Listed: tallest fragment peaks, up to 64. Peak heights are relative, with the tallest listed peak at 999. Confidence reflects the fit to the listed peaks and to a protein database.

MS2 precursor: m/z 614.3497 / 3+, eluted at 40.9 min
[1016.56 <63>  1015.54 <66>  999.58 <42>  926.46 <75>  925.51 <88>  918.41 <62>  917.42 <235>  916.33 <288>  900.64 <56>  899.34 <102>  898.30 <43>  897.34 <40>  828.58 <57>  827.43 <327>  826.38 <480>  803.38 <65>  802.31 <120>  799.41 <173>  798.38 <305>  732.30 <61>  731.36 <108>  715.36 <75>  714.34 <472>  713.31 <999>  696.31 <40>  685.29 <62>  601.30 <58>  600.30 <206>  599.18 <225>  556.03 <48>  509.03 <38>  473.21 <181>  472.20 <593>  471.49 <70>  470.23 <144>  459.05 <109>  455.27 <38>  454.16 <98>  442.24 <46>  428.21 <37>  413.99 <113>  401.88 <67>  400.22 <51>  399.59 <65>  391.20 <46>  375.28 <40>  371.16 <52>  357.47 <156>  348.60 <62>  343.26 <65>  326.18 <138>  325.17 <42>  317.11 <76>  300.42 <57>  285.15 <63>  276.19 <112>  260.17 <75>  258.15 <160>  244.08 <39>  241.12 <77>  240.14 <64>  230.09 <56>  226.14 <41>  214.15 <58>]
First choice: TRLVENIVNAMKPVEK
ID confidence: 0.99
PTMs: none | Calculated mass: 1840.0241 Da | Precursor mass error: +1.7 ppm | Intensity explained: 71% | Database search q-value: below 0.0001 | From protein: Vegetative catalase (katA, P26901) | Neutral mass: 1840.027 Da
Marked peaks: a2 230.09, b2-H2O 240.14, b2-NH3 241.12, b2 258.15, y2 276.19, a3 343.26, b3 371.16, y3 375.28, b7 2+ 413.99, a4 442.24, y4-H2O or b8-H2O 2+ 454.16, y8 2+ 459.05, b4 470.23, y4 472.20, y4 iso1 473.21, b5 599.18, y5 600.30, y5 iso1 601.30, b6-NH3 696.31, b6 713.31, b6 iso1 714.34, y6 731.36, y6 iso1 732.30, a7 798.38, y7 802.31, y7 iso1 803.38, b7 826.38, b7 iso1 827.43, y8 916.33, b8 925.51, y9 1015.54

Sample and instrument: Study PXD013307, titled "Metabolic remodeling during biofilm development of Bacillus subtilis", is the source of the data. The sample analysed here came from Bacillus subtilis subsp. subtilis NCIB 3610 = ATCC 6051 = DSM 10. Cell pellets lysed in 6 M guanidine HCl with heating, methanol precipitation, reduction/alkylation (TCEP/CAA) in urea, overnight trypsin digestion, Strata-X desalting; peptides analysed by nanoLC-MS/MS on Orbitrap instruments. Conditions of this sample: strain: NCIB 3610; material: pellicle biofilm cells; time: 32 h. The protease used was trypsin. Method used for fragmentation: HCD. Fragment masses are of low resolution, good to about 0.5 m/z.